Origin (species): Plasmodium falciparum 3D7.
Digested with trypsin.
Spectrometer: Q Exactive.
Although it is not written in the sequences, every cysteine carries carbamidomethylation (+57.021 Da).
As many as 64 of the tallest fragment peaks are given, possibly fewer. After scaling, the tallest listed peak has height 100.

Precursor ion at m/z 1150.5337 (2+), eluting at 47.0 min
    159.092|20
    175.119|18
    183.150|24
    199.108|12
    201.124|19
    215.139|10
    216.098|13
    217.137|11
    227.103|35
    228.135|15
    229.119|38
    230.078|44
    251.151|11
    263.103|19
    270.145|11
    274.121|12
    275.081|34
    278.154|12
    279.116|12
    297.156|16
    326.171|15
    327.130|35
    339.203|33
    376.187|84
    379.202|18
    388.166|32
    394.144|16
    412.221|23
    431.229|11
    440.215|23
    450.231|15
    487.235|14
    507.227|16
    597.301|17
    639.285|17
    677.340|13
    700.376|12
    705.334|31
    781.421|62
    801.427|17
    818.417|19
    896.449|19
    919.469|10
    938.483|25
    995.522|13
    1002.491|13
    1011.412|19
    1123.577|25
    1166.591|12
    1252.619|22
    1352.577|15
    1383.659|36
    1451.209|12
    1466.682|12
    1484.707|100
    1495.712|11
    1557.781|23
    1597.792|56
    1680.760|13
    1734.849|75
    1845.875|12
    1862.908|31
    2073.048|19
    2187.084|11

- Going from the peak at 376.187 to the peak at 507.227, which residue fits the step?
  The residue matching the gap of 131.040 is methionine (M), residue mass 131.040.

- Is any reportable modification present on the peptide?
  No.

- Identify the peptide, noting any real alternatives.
  LDFMITNLNNINEEMETMK - 99%

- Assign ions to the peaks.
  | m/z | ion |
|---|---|
| 201.124 | a2 |
| 229.119 | b2 |
| 278.154 | y2 |
| 376.187 | b3 |
| 379.202 | y3 |
| 507.227 | b4 |
| 639.285 | y5 |
| 1011.412 | y8 |
| 1352.577 | y11 |
| 1680.760 | y14 |

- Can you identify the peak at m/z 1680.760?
  Peak m/z 1680.760 -> y14: the last 14 residues (TNLNNINEEMETMK), charge 1+.

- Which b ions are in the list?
  b2, b3 and b4.

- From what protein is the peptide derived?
  Uncharacterized protein (PF3D7_0108300, Q8I259), residues 1589 to 1607.

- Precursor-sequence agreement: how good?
  The expected m/z is 1150.5340, making the error -0.3 ppm.